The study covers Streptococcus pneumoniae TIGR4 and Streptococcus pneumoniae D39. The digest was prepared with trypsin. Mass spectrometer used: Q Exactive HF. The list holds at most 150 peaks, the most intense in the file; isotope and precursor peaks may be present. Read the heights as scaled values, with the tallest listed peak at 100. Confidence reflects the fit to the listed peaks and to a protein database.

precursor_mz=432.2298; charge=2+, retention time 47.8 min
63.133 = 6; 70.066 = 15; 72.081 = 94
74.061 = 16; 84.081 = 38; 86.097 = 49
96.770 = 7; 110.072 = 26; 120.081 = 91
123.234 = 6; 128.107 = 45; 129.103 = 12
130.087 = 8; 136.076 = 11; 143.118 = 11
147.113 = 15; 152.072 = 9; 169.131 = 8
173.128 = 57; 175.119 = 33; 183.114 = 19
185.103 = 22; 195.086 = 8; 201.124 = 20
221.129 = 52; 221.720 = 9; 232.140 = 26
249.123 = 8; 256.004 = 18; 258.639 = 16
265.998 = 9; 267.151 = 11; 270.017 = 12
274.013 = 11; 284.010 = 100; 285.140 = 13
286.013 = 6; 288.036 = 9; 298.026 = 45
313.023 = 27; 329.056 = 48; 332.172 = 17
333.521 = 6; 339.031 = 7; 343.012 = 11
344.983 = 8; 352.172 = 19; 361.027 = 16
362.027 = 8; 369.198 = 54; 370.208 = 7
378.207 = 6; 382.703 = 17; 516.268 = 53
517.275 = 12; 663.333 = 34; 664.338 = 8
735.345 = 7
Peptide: VTFFHGR (prob. 99%)
Chemical formula: C41H58N12O9
Theoretical neutral mass: 862.4450 Da
Precursor error: +0.1 ppm
Intensity explained: 51%
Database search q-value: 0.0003
Protein: Phosphoenolpyruvate carboxylase (ppc, Q04KL8)
Location: 590-596
Annotated peaks: imm(V) = 72.081; imm(T) = 74.061; imm(H) = 110.072; imm(F) = 120.081; a2 = 173.128; y1 = 175.119; b2-18 = 183.114; internal-HG = 195.086; b2 = 201.124; internal-TF-28 = 221.129; y2 = 232.140; internal-TF = 249.123; y4^2 = 258.639; y5^2 = 332.172; y3-17 = 352.172; y3 = 369.198; y6^2 = 382.703; y4 = 516.268; y4 13C = 517.275; y5 = 663.333; y5 13C = 664.338